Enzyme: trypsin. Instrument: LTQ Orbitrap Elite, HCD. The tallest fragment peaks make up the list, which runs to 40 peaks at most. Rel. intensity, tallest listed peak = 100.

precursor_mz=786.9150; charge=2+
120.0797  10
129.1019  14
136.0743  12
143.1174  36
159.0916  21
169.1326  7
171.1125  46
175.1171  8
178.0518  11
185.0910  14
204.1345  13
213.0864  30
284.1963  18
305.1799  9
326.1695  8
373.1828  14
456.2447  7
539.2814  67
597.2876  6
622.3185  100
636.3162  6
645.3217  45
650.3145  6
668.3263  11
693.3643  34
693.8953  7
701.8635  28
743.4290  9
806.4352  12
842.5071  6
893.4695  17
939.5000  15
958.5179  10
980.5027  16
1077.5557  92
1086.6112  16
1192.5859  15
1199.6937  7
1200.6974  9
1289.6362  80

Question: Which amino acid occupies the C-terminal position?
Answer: Lysine, K.

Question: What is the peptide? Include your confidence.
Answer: AVLPDPSSLAPGYTGK [near certain]

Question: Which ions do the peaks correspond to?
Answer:
129.1019: y1-H2O
136.0743: imm(Y)
143.1174: a2
171.1125: b2
185.0910: internal PS
204.1345: y2
213.0864: internal PD
284.1963: b3
305.1799: y3
326.1695: internal LPD
456.2447: internal PSSLA
539.2814: y11++
597.2876: internal PDPSSL
622.3185: y6
636.3162: y13-H2O++
645.3217: y13++
701.8635: y14++
806.4352: y8
893.4695: y9
980.5027: y10
1077.5557: y11
1192.5859: y12
1289.6362: y13